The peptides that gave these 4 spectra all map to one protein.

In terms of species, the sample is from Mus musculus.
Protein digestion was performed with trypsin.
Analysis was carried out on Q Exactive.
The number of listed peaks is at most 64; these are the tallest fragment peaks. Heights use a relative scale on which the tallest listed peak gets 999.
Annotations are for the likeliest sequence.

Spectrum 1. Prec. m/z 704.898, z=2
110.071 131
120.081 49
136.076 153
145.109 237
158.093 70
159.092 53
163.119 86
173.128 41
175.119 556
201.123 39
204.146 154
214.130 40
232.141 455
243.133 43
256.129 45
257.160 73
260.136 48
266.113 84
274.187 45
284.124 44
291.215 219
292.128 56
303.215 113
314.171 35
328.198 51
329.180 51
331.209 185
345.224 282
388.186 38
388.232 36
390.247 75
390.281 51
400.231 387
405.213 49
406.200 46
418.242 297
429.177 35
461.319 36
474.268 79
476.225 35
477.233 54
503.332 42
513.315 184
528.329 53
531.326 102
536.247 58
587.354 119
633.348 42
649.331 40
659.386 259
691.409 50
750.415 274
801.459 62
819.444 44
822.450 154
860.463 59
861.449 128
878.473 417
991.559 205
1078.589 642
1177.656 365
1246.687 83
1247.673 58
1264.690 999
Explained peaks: 175.119 [y1]; 274.187 [y2]; 345.224 [y3]; 474.268 [y4]; 587.354 [y5]; 750.415 [y6]; 878.473 [y7]; 991.559 [y8]; 1078.589 [y9]; 1177.656 [y10]; 232.141 [b1]; 331.209 [b2]; 418.242 [b3]; 531.326 [b4]; 659.386 [b5]; 822.450 [b6]; 158.093 [y1-NH3]; 257.160 [y2-NH3]; 328.198 [y3-NH3]; 860.463 [y7-H2O]; 861.449 [y7-NH3]; 400.231 [b3-H2O]; 513.315 [b4-H2O]; 204.146 [a1]; 303.215 [a2]; 390.247 [a3]; 503.332 [a4]; 173.128 [internal SI-CO]; 201.123 [internal SI]; 243.133 [internal LE]; 292.128 [internal QY]; 314.171 [internal LEA]; 329.180 [internal SIQ]; 388.186 [internal YLE-H2O]; 405.213 [internal IQY]; 406.200 [internal YLE]; 477.233 [internal YLEA]; 136.076 [imm Y]; 145.109 [cleaved tag]
First choice: (itraq4)-SVSIQYLEAVR - confident, 99%

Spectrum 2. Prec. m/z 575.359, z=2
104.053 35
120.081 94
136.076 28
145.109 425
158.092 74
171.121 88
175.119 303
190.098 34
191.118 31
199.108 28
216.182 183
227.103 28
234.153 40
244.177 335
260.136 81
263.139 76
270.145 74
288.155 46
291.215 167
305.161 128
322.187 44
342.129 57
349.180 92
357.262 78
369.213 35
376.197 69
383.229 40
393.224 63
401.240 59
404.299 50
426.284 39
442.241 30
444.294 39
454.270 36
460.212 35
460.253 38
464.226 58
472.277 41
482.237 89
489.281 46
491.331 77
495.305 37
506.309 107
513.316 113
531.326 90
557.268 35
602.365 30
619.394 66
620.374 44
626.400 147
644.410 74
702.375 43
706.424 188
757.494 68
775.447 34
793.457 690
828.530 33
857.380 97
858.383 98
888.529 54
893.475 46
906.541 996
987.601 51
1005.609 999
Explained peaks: 175.119 [y1]; 322.187 [y2]; 393.224 [y3]; 506.309 [y4]; 619.394 [y5]; 706.424 [y6]; 793.457 [y7]; 906.541 [y8]; 244.177 [b1]; 357.262 [b2]; 444.294 [b3]; 531.326 [b4]; 644.410 [b5]; 757.494 [b6]; 828.530 [b7]; 158.092 [y1-NH3]; 305.161 [y2-NH3]; 376.197 [y3-NH3]; 489.281 [y4-NH3]; 602.365 [y5-NH3]; 775.447 [y7-H2O]; 888.529 [y8-H2O]; 426.284 [b3-H2O]; 513.316 [b4-H2O]; 626.400 [b5-H2O]; 216.182 [a1]; 270.145 [internal ISS-H2O]; 288.155 [internal ISS]; 401.240 [internal ISSI]; 120.081 [imm F]; 145.109 [cleaved tag]
First choice: (itraq4)-VISSILAFR - confident, 99%

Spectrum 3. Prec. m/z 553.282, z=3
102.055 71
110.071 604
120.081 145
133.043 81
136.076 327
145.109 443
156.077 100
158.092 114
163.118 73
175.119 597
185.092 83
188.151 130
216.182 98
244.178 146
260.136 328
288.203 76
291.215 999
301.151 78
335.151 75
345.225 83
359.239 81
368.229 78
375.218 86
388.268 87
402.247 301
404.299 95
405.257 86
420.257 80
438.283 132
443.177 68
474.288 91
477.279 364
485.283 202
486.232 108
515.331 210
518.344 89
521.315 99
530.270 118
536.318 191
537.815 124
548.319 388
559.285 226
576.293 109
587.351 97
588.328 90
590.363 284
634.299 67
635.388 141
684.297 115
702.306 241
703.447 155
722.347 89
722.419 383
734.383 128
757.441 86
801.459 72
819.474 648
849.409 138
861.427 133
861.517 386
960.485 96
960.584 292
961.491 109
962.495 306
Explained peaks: 175.119 [y1]; 536.318 [y4]; 635.388 [y5]; 722.419 [y6]; 819.474 [y7]; 260.136 [b1]; 486.232 [b3]; 702.306 [b5]; 158.092 [y1-NH3]; 801.459 [y7-H2O]; 684.297 [b5-H2O]; 443.177 [internal PESE]; 102.055 [imm E]; 110.071 [imm H]; 120.081 [imm F]; 145.109 [cleaved tag]
First choice: (itraq4)-DPESEHPSVTLFR - confident, 99%

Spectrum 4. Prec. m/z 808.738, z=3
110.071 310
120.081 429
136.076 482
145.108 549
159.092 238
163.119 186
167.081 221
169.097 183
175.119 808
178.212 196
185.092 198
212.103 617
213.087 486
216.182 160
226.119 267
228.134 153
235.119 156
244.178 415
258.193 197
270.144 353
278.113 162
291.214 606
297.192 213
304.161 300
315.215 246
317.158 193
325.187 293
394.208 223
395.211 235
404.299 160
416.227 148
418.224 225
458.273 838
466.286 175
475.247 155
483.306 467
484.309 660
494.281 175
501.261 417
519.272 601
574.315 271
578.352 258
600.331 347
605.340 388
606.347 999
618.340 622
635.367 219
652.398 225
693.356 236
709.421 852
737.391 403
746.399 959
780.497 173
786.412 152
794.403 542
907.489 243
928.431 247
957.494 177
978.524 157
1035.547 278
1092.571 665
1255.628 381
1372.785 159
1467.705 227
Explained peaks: 175.119 [y1]; 304.161 [y2]; 693.356 [y5]; 794.403 [y6]; 907.489 [y7]; 978.524 [y8]; 1035.547 [y9]; 1092.571 [y10]; 1255.628 [y11]; 1467.705 [y13]; 258.193 [b1]; 418.224 [b2]; 519.272 [b3]; 618.340 [b4]; 746.399 [b5]; 957.494 [b7]; 501.261 [b3-H2O]; 600.331 [b4-H2O]; 278.113 [internal YGG]; 325.187 [internal VQP]; 120.081 [imm F]; 136.076 [imm Y]; 145.108 [cleaved tag]
First choice: (itraq4)-IC(cam)TVQPNPDYGGAITFLEER - confident, 99%

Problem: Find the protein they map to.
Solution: Aminoacylase-1 (Acy1, Q99JW2).

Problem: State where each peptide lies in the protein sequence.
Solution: DPESEHPSVTLFR (5-17), ICTVQPNPDYGGAITFLEER (22-41), SVSIQYLEAVR (116-126), VISSILAFR (222-230).

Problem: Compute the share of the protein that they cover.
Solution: They cover 13% of the protein, 53 of its 408 residues.